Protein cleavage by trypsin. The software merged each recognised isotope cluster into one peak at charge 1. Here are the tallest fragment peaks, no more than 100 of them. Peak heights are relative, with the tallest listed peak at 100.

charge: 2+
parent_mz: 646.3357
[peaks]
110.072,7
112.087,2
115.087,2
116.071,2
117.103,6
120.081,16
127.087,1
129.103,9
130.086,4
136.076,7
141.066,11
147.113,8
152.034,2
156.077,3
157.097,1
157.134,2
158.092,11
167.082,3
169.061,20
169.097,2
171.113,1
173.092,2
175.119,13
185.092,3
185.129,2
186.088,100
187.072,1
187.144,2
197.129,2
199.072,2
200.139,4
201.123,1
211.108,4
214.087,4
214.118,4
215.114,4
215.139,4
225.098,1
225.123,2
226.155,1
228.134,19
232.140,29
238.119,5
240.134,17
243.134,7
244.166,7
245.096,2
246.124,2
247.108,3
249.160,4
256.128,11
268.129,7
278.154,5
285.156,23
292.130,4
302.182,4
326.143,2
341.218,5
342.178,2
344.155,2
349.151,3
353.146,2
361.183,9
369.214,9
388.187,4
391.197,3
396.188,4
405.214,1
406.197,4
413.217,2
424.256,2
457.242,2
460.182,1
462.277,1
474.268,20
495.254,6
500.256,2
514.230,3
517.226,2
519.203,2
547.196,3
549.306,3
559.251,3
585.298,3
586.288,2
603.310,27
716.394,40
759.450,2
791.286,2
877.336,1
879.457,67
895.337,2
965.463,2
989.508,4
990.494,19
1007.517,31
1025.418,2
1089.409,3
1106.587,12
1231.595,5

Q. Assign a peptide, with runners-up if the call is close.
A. {"ANVQYIELEGR": "secure, 99%"}

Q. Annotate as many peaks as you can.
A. imm R-NH3 (112.09), imm Y (136.08), a2 (158.09), b2-NH3 (169.06), y1 (175.12), b2 (186.09), int(EG) (187.07), int(VQ-CO) (200.14), int(NV) (214.12), y2-NH3 (215.11), int(IE-CO) (215.14), int(IE-H2O) (225.12), int(VQ) (228.13), y2 (232.14), int(IE) (243.13), b3-NH3 (268.13), b3 (285.16), int(QY) (292.13), int(NVQ) (342.18), y3-NH3 (344.16), y3 (361.18), int(YIE-H2O) (388.19), int(VQY) (391.20), b4-NH3 (396.19), int(QYI) (405.21), int(YIE) (406.20), b4 (413.22), y4-NH3 (457.24), y4 (474.27), y8-H2O++ (495.25), b5-NH3 (559.25), y5-H2O (585.30), y5-NH3 (586.29), y5 (603.31), y6 (716.39), y7 (879.46), y8-H2O (989.51), y8-NH3 (990.49), y8 (1007.52), y9 (1106.59)